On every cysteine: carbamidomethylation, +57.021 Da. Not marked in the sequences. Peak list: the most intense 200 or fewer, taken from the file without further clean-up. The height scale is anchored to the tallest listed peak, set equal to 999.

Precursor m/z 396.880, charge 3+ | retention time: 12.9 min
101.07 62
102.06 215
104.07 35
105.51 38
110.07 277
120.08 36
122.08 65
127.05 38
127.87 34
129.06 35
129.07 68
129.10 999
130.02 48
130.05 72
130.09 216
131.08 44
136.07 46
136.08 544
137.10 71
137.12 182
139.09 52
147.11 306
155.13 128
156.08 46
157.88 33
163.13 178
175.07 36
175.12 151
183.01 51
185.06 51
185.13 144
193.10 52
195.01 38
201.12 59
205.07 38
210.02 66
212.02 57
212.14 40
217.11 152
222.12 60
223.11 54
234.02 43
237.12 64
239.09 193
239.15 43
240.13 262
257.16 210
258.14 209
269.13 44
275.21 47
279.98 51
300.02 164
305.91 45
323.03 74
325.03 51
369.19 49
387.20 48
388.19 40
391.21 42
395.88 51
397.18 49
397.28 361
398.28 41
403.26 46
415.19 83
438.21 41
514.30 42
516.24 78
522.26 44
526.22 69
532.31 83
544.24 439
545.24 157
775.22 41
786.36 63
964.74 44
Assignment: EREEIEKQK (likely, 75%); or EREELQ[Deamidated]QKK (unlikely, 10%)
More than one peptide fits the precursor and some of the fragments.
Ion assignments for the first candidate: 147.11 [y1] | 403.26 [y3] | 532.31 [y4] | 415.19 [b3] | 544.24 [b4] | 786.36 [b6] | 129.10 [y1-H2O] | 130.09 [y1-NH3] | 257.16 [y2-H2O] | 258.14 [y2-NH3] | 514.30 [y4-H2O] | 269.13 [b2-NH3] | 526.22 [b4-H2O] | 102.06 [a1] | 387.20 [a3] | 516.24 [a4] | 101.07 [imm(Q)] | 545.24 [b4 13C]

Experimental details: Sample species: Homo sapiens. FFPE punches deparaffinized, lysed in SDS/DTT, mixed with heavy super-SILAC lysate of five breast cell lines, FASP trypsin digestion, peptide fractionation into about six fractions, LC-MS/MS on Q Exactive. Sample conditions: material: breast tumour tissue (FFPE) spiked with super-SILAC mix. Proteolytic enzyme: trypsin. The spectra were recorded with HCD fragmentation.